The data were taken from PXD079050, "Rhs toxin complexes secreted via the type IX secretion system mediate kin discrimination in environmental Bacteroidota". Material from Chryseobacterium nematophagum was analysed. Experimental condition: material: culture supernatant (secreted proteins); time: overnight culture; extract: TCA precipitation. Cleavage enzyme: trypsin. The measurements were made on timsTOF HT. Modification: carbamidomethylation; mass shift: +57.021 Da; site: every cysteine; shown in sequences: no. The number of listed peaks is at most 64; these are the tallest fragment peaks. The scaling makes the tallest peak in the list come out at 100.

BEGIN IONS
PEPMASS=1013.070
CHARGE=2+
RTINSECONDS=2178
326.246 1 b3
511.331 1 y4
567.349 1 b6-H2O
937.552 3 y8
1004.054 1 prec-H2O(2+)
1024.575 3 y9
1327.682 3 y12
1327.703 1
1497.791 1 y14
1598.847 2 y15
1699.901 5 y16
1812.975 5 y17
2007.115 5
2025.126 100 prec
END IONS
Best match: LVLTTGLTSDSPISEHVKK
Match confidence: probable, 90%
PTMs: none
Explained intensity: 95%
Cleavages seen: 8 of 18
Source protein: 4-hydroxyphenylpyruvate dioxygenase (hppD, A0A3M7THX7)
Organism: Chryseobacterium nematophagum
Observed mass: 2024.125 Da